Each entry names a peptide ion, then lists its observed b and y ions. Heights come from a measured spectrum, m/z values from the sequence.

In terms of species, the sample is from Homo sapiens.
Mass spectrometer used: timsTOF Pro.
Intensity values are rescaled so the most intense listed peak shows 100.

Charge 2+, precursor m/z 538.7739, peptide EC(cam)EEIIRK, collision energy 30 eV
ion 290.081: 71 b2
ion 416.298: 100 y3
ion 529.382: 57 y4
ion 658.425: 44 y5
ion 774.334: 35 b6
ion 787.467: 95 y6
ion 947.498: 50 y7

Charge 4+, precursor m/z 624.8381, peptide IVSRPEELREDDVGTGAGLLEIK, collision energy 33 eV
ion 260.197: 12 y2
ion 389.239: 16 y3
ion 456.293: 16 b4
ion 502.324: 55 y4
ion 529.316: 12 y11++
ion 540.812: 10 b9++
ion 605.333: 15 b10++
ion 615.408: 23 y5
ion 662.846: 18 b11++
ion 672.429: 51 y6
ion 682.388: 10 b6
ion 720.360: 100 b12++
ion 743.466: 26 y7
ion 769.894: 9 b13++
ion 798.405: 36 b14++
ion 800.488: 16 y8
ion 811.431: 15 b7
ion 843.457: 16 y16++
ion 848.929: 2 b15++
ion 877.439: 57 b16++
ion 901.535: 6 y9
ion 912.958: 7 b17++
ion 924.515: 6 b8
ion 941.469: 22 b18++
ion 958.557: 14 y10
ion 1054.553: 16 b20++
ion 1080.616: 4 b9
ion 1119.074: 12 b21++
ion 1172.652: 8 y12

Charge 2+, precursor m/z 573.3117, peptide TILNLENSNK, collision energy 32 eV
ion 348.188: 51 y3
ion 462.231: 63 y4
ion 591.273: 71 y5
ion 704.357: 50 y6
ion 818.400: 82 y7
ion 885.468: 38 b8
ion 931.484: 100 y8